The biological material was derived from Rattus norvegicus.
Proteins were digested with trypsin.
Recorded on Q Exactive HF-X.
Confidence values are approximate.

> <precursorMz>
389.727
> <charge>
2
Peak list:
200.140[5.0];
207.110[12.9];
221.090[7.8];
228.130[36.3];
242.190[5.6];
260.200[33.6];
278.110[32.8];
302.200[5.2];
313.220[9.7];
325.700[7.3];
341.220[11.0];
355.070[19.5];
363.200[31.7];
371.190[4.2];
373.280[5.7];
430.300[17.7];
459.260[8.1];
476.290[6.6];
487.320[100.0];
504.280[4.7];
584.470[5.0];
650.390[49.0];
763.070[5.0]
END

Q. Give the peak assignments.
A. y2 +LK at 260.20 | y3 +L at 373.28 | y4 +G at 430.30 | y5 +G at 487.32 | y6 +Y at 650.39 | y6 2+ at 325.70 | internal YG at 221.09 | internal GGLL at 341.22

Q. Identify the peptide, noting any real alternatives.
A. {"GAYGGLLK": "confident"}

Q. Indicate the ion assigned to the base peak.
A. The ion observed at m/z 487.320 is y5. It represents the last 5 residues (GGLLK), charge 1+.

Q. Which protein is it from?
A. 3-ketoacyl-CoA thiolase, mitochondrial (Acaa2, P13437), residues 18 to 25.

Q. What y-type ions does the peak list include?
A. y2, y3, y4, y5 and y6.

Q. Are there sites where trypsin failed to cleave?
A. No site was missed.